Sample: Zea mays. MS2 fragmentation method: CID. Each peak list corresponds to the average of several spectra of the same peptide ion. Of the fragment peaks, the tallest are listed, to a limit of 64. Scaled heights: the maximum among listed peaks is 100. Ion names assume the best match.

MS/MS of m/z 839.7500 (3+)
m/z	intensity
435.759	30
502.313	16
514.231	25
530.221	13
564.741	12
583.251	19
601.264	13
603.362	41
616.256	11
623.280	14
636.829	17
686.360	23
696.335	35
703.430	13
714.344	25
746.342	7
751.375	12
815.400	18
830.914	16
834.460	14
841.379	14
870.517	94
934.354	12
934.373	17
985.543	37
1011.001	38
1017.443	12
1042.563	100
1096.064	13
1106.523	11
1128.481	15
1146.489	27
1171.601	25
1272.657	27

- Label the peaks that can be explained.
  502.313	y4
603.362	y5 +T
870.517	y8 +PAV
435.759	y8²⁺
985.543	y9 +D
1042.563	y10 +G
1171.601	y11 +E
1272.657	y12 +T
636.829	y12²⁺
686.360	y13²⁺ +V
514.231	b4
601.264	b5 +S
714.344	b6 +I
815.400	b7 +T
1017.443	b9 +DS
1146.489	b10 +E
583.251	b5-H2O
696.335	b6-H2O
1128.481	b10-H2O

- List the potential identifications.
  NVNWSITDSEVTEGDPAVTLELK
Posterior probability: 99%

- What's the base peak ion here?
  m/z 1042.563 is assigned as y10, that is, the last 10 residues (GDPAVTLELK), charge 1+.

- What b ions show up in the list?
  b4, b5, b6, b7, b9 and b10.